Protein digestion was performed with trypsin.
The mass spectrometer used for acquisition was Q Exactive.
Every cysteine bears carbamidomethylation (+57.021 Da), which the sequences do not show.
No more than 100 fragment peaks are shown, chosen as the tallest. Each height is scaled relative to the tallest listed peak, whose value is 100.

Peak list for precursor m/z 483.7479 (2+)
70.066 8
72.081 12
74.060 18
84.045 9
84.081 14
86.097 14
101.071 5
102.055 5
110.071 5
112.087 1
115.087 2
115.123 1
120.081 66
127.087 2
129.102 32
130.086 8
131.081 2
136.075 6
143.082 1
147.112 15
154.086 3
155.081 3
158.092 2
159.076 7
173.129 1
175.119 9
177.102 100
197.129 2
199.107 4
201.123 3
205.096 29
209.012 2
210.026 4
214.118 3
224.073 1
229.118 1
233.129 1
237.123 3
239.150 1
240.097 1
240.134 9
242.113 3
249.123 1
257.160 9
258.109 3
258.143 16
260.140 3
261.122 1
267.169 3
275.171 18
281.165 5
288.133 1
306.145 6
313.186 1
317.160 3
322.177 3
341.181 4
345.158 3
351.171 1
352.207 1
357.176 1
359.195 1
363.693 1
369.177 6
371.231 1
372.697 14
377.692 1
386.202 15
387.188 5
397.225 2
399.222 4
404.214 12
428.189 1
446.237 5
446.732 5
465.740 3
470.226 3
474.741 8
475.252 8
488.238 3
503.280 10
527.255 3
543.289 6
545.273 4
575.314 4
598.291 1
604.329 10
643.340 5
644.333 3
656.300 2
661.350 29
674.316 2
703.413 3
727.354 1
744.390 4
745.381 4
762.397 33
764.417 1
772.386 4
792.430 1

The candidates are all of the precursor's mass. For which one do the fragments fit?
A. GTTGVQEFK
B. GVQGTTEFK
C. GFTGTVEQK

Select C (GFTGTVEQK). Compare the matched b and y ions: 2 for A, 1 for B and 9 for C.

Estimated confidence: near certain
Marked peaks: y(1) 147.112, y(2) 275.171, y(3) 404.214, y(4) 503.280, y(5) 604.329, y(6) 661.350, y(7) 762.397, b(2) 205.096, b(3) 306.145, y(1)-H2O 129.102, y(1)-NH3 130.086, y(2)-H2O 257.160, y(2)-NH3 258.143, y(3)-H2O 386.202, y(3)-NH3 387.188, y(6)-H2O 643.340, y(6)-H2O^2 322.177, y(7)-H2O 744.390, y(7)-H2O^2 372.697, b(3)-H2O 288.133, b(4)-H2O 345.158, b(6)-H2O 545.273, b(7)-H2O 674.316, a(2) 177.102, precursor-H2O^2 474.741, internal-TG-CO 131.081, internal-TG 159.076, internal-TV-CO 173.129, internal-TV 201.123, internal-VE 229.118, internal-EQ-H2O 240.097, internal-FT 249.123, internal-EQ 258.109, internal-VEQ 357.176, immonium V 72.081, immonium T 74.060, immonium E-H2O 84.045, immonium K-NH3 84.081, immonium Q 101.071, immonium E 102.055, immonium F 120.081